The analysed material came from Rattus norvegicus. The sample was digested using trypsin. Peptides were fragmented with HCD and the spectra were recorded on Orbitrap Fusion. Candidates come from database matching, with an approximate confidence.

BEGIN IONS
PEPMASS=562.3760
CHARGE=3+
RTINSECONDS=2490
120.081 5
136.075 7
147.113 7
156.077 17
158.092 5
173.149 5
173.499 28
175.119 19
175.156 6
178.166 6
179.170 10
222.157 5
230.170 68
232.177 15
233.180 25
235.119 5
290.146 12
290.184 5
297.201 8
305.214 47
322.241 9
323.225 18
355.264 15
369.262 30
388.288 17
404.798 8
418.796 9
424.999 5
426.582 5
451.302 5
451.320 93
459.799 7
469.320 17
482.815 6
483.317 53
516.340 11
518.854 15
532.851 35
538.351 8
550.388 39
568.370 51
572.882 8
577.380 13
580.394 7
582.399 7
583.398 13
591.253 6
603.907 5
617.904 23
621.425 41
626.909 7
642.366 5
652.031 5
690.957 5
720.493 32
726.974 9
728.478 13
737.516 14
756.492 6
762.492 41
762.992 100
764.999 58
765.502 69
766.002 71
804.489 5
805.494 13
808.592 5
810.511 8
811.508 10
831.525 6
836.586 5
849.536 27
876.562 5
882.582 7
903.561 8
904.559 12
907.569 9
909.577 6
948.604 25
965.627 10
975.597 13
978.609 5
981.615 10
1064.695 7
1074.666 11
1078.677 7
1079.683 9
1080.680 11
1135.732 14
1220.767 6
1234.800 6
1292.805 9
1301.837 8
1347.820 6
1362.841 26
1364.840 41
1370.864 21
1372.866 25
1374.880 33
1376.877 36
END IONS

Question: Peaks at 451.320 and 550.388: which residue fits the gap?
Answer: Here the gap is 99.068, a match for valine (V) with its residue mass of 99.068.

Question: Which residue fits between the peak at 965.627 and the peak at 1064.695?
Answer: Difference 99.068, in line with valine (V) (residue mass 99.068).

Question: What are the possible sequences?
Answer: {"[TMTpro]-K[TMTpro]VEVAVK[TMTpro]": "99%"}

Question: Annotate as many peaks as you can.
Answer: 451.320 is y1, 483.317 is b3²⁺, 568.370 is b5²⁺, 305.214 is intact tag, 621.425 is y3, 550.388 is y2, 532.851 is b4²⁺, 720.493 is y4, 369.262 is b1²⁺, 849.536 is y5, 948.604 is y6, 617.904 is b6²⁺, 737.516 is b1, 1135.732 is b5, 965.627 is b3, 418.796 is b2²⁺, 1064.695 is b4, 1234.800 is b6, 831.525 is y5-H2O, 836.586 is b2, 808.592 is a2

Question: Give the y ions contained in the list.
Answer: y1, y2, y3, y4, y5 and y6.

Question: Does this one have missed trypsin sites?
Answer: 1, after K1.